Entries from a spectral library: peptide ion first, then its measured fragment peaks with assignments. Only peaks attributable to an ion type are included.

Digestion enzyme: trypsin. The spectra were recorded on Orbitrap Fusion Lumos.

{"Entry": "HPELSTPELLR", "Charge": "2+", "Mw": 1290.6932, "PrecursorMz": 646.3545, "m_z": [110.071, 158.092, 175.119, 199.107, 199.181, 217.108, 227.102, 227.174, 235.118, 271.175, 288.204, 340.186, 346.150, 364.160, 401.286, 427.221, 459.235, 477.247, 528.261, 610.356, 627.381, 728.431, 815.460, 873.404, 928.544, 986.496, 1039.574, 1057.586, 1099.578, 1136.625, 1154.638, 1291.703], "h": [63, 3, 18, 16, 4, 2, 30, 3, 48, 4, 2, 12, 44, 2, 9, 2, 2, 3, 3, 4, 21, 13, 42, 9, 80, 4, 8, 64, 3, 3, 100, 35], "annotation": ["H immonium", "y1-17", "y1", "int TP", "int LL-28", "b2-18", "int PE", "int LL", "b2", "y2-17", "y2", "int PEL", "b3-18", "b3", "y3", "int PELS", "b4-18", "b4", "int PELST", "y5-17", "y5", "y6", "y7", "b8-18", "y8", "b9-18", "y9-18", "y9", "b10-18", "y10-18", "y10", "p"]}
Reliability: very strong, 99%

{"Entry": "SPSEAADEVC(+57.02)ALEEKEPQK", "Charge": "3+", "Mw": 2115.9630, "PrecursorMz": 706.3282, "m_z": [129.102, 130.086, 133.043, 147.113, 157.097, 185.092, 189.087, 217.082, 226.118, 245.076, 254.114, 258.108, 258.145, 272.123, 288.119, 296.124, 314.136, 316.113, 372.224, 383.156, 385.174, 401.166, 472.202, 483.256, 543.238, 658.266, 665.836, 758.404, 769.294, 787.309, 787.873, 868.366, 869.433, 886.379, 887.447, 1000.529, 1071.568, 1213.581, 1231.597, 1330.670, 1441.701, 1459.711, 1645.770, 1716.807, 1845.850, 1914.874, 1932.881, 2029.934], "h": [19, 9, 26, 14, 71, 50, 11, 24, 22, 15, 18, 8, 9, 15, 18, 8, 12, 16, 100, 15, 10, 14, 12, 22, 8, 13, 9, 28, 8, 24, 16, 8, 19, 14, 67, 71, 47, 12, 96, 15, 8, 15, 42, 49, 20, 10, 54, 23], "annotation": ["y1-18", "y1-17", "C(cam) immonium", "y1", "a2", "b2", "int SE-28", "int SE", "int PQ", "int DE", "b3-18", "int AAD", "y2-17", "b3", "int SEA", "int PSE-18", "int PSE", "int ADE", "y3", "b4-18", "int PSEA", "b4", "b5", "y4-18", "b6", "b7", "y11^2", "y6", "b8-18", "b8", "y13^2", "b9-18", "y7-18", "b9", "y7", "y8", "y9", "y10-18", "y10", "y11", "y12-18", "y12", "y14", "y15", "y16", "y17-18", "y17", "y18"]}
Reliability: very strong, 99%

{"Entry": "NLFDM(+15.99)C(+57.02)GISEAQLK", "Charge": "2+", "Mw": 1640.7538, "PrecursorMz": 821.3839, "m_z": [101.070, 104.052, 120.081, 129.102, 130.087, 147.113, 200.139, 217.082, 228.133, 260.195, 263.070, 288.118, 331.143, 371.232, 375.204, 388.253, 416.173, 459.291, 573.267, 588.332, 620.241, 675.367, 788.448, 845.463, 1005.494, 1152.531, 1203.566, 1267.558, 1350.632, 1414.627], "h": [7, 7, 38, 10, 5, 17, 100, 5, 25, 18, 6, 6, 8, 6, 18, 7, 6, 26, 9, 8, 4, 51, 11, 34, 21, 9, 19, 15, 11, 7], "annotation": ["Q immonium", "M immonium", "F immonium", "y1-18", "y1-17", "y1", "a2", "int SE", "b2", "y2", "int DM(+15.99)", "int SEA", "int C(+57.02)GI", "y3-17", "b3", "y3", "int SEAQ", "y4", "b5-64", "y5", "b5-17", "y6", "y7", "y8", "y9", "y10", "y11-64", "y11", "y12-64", "y12"]}
Reliability: very strong, 99%